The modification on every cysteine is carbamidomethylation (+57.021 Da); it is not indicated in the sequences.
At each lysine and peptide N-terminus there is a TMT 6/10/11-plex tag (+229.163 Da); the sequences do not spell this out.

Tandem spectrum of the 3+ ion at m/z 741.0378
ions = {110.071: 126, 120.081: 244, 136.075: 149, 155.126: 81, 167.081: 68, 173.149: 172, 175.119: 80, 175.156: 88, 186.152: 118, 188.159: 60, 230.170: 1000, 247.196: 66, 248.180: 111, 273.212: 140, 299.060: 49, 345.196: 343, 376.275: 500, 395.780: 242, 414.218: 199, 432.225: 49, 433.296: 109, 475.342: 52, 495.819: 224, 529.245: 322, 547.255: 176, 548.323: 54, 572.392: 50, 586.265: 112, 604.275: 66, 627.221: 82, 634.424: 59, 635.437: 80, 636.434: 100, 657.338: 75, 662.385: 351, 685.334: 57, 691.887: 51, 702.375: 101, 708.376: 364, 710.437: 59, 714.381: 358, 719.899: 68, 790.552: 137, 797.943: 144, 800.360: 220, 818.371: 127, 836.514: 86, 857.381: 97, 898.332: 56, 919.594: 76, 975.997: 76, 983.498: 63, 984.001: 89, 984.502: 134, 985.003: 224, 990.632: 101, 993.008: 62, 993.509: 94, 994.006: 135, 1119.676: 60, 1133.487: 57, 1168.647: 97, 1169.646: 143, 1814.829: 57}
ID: DS[+79.9663]DGVDGFEAEGKK [very strong, 99%]
Formula: C84[13C]12H153N19[15N]3O35P
Theoretical neutral mass: 2220.0920 Da
Precursor error: -0.2 ppm
Explained intensity: 55%
Backbone bonds with an ion: 9 of 13
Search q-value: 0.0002
Precursor neutral mass: 2220.092 Da
Order not shown by the fragments: S2-D3, G4-V5, G7-F8, G12-K13
Assigned peaks: immonium F at 120.081; whole tag at 230.170; b1 at 345.196; y1 at 376.275; y3^2 at 395.780; b2-H3PO4 at 414.218; y5^2 at 495.819; b3-H3PO4 at 529.245; b4-H3PO4 at 586.265; b3 at 627.221; y8^2 at 662.385; b5-H3PO4 at 685.334; p-H3PO4^3 at 708.376; y9^2 at 719.899; y3 at 790.552; y11^2 at 797.943; b6-H3PO4 at 800.360; b7-H3PO4 at 857.381; b6 at 898.332; y4 at 919.594; y5 at 990.632; y6 at 1119.676; b9-H3PO4 at 1133.487

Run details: Sample from Homo sapiens. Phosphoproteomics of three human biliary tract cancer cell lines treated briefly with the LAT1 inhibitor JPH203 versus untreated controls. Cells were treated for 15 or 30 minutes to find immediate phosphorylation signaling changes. Sample conditions: material: biliary tract cancer cells; strain: KKU-100; time: 15 min; extract: Fe(III)-IMAC phosphopeptide enrichment. Enzymatic digestion was performed using trypsin. Measurements were performed with Q Exactive as the instrument.